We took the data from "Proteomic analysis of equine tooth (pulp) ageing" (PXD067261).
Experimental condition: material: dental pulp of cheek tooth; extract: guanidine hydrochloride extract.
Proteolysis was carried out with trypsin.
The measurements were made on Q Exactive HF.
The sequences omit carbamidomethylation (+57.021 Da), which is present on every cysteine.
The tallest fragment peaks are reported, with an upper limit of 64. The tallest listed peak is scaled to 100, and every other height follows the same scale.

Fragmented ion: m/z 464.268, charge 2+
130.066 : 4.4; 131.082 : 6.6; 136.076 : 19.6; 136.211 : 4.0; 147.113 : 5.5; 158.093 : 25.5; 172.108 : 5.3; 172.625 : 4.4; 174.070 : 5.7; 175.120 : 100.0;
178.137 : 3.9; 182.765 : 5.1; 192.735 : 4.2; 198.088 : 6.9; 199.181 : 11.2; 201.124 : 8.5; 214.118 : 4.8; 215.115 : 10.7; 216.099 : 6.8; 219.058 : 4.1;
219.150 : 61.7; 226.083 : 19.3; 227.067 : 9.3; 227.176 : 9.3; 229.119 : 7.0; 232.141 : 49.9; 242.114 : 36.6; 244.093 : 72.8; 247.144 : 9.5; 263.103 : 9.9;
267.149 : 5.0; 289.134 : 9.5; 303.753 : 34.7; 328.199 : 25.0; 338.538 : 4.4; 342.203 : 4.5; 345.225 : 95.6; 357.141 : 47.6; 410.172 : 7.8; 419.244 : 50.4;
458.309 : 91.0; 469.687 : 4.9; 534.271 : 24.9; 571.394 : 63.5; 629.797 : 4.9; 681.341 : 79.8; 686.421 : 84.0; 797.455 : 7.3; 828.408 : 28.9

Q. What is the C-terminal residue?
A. Arginine, written R.

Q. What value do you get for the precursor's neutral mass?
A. Taking the proton mass 1.00728 off the m/z and then multiplying by 2 gives 926.521 Da.

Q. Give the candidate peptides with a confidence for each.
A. (+42.01)-AQDLILGR
Conf.: 0.99

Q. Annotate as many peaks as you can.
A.
| m/z | ion |
|---|---|
| 175.120 | y1 |
| 232.141 | y2 |
| 345.225 | y3 |
| 458.309 | y4 |
| 571.394 | y5 |
| 686.421 | y6 |
| 242.114 | b2 |
| 357.141 | b3 |
| 158.093 | y1-NH3 |
| 215.115 | y2-NH3 |
| 328.199 | y3-NH3 |
| 797.455 | y7-NH3 |
| 214.118 | a2 |
| 199.181 | LI-CO internal |
| 201.124 | DL-CO internal |
| 216.099 | QD-CO internal |
| 227.176 | LI internal |
| 229.119 | DL internal |
| 244.093 | QD internal |
| 342.203 | DLI internal |
Likely also present: VFFDLMR [z=2] - b2 247.144, y3 419.244, y4 534.271, y5 681.341, y6 828.408